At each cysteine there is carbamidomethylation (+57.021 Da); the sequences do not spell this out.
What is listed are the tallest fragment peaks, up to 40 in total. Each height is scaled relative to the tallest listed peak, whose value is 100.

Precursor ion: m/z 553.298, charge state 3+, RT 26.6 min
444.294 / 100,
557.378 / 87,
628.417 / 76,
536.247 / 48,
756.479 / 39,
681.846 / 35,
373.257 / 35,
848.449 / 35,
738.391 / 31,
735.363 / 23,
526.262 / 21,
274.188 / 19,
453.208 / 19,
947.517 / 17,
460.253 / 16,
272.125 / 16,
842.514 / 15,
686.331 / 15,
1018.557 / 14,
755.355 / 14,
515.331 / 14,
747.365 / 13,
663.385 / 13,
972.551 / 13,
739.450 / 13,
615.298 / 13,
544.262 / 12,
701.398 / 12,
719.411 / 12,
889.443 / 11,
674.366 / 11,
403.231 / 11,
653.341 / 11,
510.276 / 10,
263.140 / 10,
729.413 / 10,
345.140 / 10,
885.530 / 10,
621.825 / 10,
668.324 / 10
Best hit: LTEAEAASEQALAVVR, 99%
Modifications: none | Chemical formula: C70H120N20O26 | Explained intensity: 52% | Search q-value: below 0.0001 | Protein match: Uncharacterized protein (MXAN_4180, Q1D4R8) | Taxon: Myxococcus xanthus | Measured neutral mass: 1656.872 Da | Order not shown by the fragments: L1-E5, S8-E9, V15-R16
Assigned peaks: 444.294 is y(4), 557.378 is y(5), 628.417 is y(6), 756.479 is y(7), 373.257 is y(3), 274.188 is y(2), 272.125 is internal-AEA, 686.331 is b(7), 755.355 is b(8)-H2O, 972.551 is y(9), 739.450 is y(7)-NH3, 615.298 is b(6), 544.262 is b(5), 345.140 is internal-SEQ, 668.324 is b(7)-H2O

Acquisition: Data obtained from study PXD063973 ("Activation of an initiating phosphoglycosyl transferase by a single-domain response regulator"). organism=Myxococcus xanthus DK 1622. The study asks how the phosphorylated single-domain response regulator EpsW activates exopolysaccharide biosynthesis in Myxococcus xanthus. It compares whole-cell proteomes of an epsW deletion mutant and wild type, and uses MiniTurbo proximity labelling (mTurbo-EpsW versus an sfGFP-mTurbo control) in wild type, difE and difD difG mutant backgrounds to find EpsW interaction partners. The sample: strain: DK1622 background; material: cells. Protein cleavage by trypsin. Peptides were fragmented with HCD and the spectra were recorded on Orbitrap Exploris 480.